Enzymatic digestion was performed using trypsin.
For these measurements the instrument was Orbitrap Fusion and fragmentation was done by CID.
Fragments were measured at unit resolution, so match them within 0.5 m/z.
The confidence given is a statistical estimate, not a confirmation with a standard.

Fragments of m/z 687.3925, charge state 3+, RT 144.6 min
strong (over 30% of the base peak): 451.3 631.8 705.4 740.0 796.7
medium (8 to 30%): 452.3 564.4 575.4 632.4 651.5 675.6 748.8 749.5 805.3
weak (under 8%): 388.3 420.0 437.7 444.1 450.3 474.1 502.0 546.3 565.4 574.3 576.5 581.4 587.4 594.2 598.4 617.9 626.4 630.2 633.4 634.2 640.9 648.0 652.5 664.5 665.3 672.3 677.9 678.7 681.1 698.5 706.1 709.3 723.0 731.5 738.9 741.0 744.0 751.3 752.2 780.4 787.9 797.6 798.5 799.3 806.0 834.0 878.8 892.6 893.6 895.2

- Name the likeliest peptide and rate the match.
  [+304.2071]-MNQLTQELFSLK[+304.2071]
Estimated probability: 99%
Alternatives: nothing close

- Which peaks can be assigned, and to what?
  y1 = 451.3, y1 13C = 452.3, y2 = 564.4, y2 13C = 565.4, b7++ = 575.4, b8++ = 631.8, y3 = 651.5, y3 13C = 652.5, b9++ = 705.4, b10-H2O++ = 740.0, b10++ = 748.8, b11-H2O++ = 796.7, y4 = 798.5, b11++ = 805.3, b5 = 892.6

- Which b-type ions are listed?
  b5, b7, b8, b9, b10 and b11.

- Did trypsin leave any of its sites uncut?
  Zero.